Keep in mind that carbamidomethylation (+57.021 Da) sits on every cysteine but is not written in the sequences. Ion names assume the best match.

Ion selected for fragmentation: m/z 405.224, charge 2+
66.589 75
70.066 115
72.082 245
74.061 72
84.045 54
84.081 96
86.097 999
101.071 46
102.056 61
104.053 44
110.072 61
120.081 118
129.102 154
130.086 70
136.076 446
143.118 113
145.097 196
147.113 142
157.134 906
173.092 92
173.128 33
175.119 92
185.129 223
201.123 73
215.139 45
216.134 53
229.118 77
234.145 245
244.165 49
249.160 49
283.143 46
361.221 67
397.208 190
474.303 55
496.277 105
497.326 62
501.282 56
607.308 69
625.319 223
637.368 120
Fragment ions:
V immonium 72.082
E-18 immonium 84.045
K-17 immonium 84.081
L/I immonium 86.097
E immonium 102.056
y1-18 129.102
y1-17 130.086
Y immonium 136.076
y1 147.113
a2 157.134
b2 185.129
internal-EV-28 201.123
y2-18 216.134
internal-EV 229.118
y2 234.145
y3 397.208
y4 496.277
y5-18 607.308
y5 625.319
Potential peptides:
1. ALEVYSK [99%]
Modifications: none; Molecular formula: C37H60N8O12; Calculated mass: 808.4331 Da; Intensity explained: 73%; Cleavages seen: 5 of 6; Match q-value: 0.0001; Order not fixed by the main ion series: A1-L2

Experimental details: The sample originates from Myxococcus xanthus DK 1622. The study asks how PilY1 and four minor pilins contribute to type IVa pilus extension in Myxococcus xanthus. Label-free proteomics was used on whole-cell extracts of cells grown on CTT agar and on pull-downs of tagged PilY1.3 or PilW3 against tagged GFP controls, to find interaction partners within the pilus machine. Sample details: strain: DK1622 derivative. The protein sample was treated with trypsin for digestion. Instrument = Q Exactive.